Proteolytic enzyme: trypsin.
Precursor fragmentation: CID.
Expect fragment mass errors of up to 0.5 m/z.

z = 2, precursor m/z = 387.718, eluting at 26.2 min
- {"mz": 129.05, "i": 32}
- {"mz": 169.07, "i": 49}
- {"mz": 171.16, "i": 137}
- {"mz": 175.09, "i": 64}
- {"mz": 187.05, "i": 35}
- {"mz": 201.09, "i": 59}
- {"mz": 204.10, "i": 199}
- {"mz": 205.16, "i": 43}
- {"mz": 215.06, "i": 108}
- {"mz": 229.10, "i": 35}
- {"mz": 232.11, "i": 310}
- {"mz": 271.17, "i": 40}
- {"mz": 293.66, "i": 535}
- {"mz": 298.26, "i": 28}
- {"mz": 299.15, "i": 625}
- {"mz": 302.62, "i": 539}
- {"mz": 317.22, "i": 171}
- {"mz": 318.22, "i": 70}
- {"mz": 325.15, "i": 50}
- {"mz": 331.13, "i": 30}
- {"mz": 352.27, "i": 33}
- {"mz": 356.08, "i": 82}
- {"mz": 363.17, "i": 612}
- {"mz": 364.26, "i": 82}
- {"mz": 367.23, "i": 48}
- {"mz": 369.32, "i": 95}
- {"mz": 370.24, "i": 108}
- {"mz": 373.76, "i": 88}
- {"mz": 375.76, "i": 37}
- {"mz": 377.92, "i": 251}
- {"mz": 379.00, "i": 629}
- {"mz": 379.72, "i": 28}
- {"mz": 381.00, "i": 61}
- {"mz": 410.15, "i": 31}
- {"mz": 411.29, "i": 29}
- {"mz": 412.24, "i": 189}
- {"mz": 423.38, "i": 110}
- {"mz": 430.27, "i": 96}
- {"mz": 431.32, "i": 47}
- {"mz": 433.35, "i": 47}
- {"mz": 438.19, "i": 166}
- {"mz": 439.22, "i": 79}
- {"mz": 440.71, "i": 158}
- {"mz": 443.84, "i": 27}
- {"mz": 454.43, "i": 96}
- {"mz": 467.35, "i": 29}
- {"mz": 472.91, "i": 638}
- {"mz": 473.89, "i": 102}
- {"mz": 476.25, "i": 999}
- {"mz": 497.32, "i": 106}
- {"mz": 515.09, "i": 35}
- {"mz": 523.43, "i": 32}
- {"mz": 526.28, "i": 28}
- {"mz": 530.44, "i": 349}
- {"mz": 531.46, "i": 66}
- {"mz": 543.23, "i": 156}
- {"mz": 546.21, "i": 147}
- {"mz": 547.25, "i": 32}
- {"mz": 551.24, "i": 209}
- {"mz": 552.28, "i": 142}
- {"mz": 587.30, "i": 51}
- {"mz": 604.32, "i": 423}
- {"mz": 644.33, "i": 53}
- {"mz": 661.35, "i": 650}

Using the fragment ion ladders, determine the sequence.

For precursor m/z 387.718 and charge 2+: neutral mass 773.421 Da.

The y series is read from the C-terminus and starts from water plus a proton (19.018):
y1 175.09: +156.07 = R
y2 232.11: +57.02 = G
y3 363.17: +131.06 = M
y4 476.25: +113.08 = L/I
y5 604.32: +128.07 = K/Q
y6 661.35: +57.03 = G
From the last y ion to the intact peptide (MH+): 113.08 = L/I

b fragments, read from the N-terminus, starting with one proton (1.007):
b2 171.16: +170.15 = a gap consistent with A + V, or G + L/I
b3 299.15: +127.99 = K/Q
b4 412.24: +113.09 = L/I
b5 543.23: +130.99 = M
Spacing between the final b ion and MH+ minus water: 213.19 = a gap consistent with G + R, or N + V

Record: peptide IGQIMGR, matched; mass 773.422 Da, calculated. These steps cannot tell L from I or K from Q.

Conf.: almost certain, 99%
Identified fragments: 171.16 -> b2 | 175.09 -> y1 | 215.06 -> y2-17 | 232.11 -> y2 | 271.17 -> a3 | 299.15 -> b3 | 302.62 -> y5^2 | 331.13 -> y6^2 | 363.17 -> y3 | 364.26 -> y3 M+1 | 379.00 -> precursor-18^2 | 412.24 -> b4 | 476.25 -> y4 | 526.28 -> b5-17 | 543.23 -> b5 | 587.30 -> y5-17 | 604.32 -> y5 | 644.33 -> y6-17 | 661.35 -> y6